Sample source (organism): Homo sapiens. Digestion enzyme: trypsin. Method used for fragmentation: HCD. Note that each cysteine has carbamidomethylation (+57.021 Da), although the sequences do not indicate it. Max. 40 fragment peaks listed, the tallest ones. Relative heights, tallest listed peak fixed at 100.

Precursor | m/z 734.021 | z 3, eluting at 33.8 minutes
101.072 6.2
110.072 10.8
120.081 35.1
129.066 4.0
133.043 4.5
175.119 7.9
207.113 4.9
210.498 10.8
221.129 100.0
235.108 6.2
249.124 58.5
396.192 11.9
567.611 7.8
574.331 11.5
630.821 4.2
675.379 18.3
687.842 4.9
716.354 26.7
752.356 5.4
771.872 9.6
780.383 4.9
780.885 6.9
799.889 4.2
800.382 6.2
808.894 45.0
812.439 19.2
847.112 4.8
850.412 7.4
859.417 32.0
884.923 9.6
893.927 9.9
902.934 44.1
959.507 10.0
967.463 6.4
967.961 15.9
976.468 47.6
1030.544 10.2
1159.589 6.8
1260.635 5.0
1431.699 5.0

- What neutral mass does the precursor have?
  First m/z − 1.00728, then × 3: 2199.041 Da.

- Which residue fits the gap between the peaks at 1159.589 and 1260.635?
  Gap 101.046: threonine (T), residue mass 101.048.

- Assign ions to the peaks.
  y1 +R (175.119), y5 (574.331), y6 +T (675.379), y7 +H (812.439), y8 +F (959.507), y9 +A (1030.544), y10 +E (1159.589), y11 +T (1260.635), y11++ (630.821), y12++ +N (687.842), y13 +G (1431.699), y13++ (716.354), y14++ +Q (780.383), y15++ +G (808.894), y16++ +T (859.417), y17++ +S (902.934), y18++ +F (976.468), b2 +TF (249.124), b3 +F (396.192), y14-NH3++ (771.872), y15-H2O++ (799.889), y15-NH3++ (800.382), y16-H2O++ (850.412), y17-H2O++ (893.927), y18-H2O++ (967.463), y18-NH3++ (967.961), a2 (221.129), int(FS-CO) (207.113), int(FS) (235.108), immonium Q (101.072), immonium H (110.072), immonium F (120.081), y14++ isotope (780.885)

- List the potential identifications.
  - TFFSTGQGNTEAFHTGTLQR	99%